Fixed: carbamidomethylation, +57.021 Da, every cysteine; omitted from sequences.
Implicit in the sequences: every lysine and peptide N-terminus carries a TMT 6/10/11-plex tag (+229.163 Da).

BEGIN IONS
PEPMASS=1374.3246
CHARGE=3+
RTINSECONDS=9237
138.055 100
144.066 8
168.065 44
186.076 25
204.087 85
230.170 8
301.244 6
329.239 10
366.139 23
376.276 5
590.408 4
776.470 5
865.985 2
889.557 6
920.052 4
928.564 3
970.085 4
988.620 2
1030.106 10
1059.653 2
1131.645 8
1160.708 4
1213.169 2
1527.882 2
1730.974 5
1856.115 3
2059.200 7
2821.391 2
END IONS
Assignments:
376.276 → y(1)
590.408 → y(3)
776.470 → y(5)
889.557 → y(6)
988.620 → y(7)
1059.653 → y(8)
1160.708 → y(9)
1527.882 → y(13)
329.239 → b(1)
301.244 → a(1)
138.055 → oxonium HexNAc fragment
144.066 → oxonium HexNAc fragment
168.065 → oxonium HexNAc-2H2O
186.076 → oxonium HexNAc-H2O
204.087 → oxonium HexNAc
366.139 → oxonium HexHexNAc
928.564 → Y0^2
1030.106 → Y1^2
1131.645 → Y2^2
1856.115 → Y0
2059.200 → Y1
230.170 → whole tag
Proposed peptide: VPGNVTAVLGETLK carrying about 2264 Da of N-glycan of unsettled composition, taking the precursor as the M+1 isotope peak [fairly high, 90%]

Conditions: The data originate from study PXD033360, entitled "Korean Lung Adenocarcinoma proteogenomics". In terms of species, the sample is from Homo sapiens. Cryo-pulverized tissue lysed in 8 M urea, reduced, alkylated, LysC/trypsin digested, TMT 10-plex labelled, high-pH reversed-phase fractionated (24 fractions), nanoLC C18 50 cm, 180 min gradient, Q Exactive DDA HCD. Experimental condition: material: lung tissue; clinical group: never-smoker lung adenocarcinoma without EGFR or ALK alteration; extract: tryptic peptides, high-pH reversed-phase fraction, global proteome; fraction: 6. Peptides were generated by digestion with trypsin. The peptide ions were fragmented by HCD; the mass spectrometer was Q Exactive.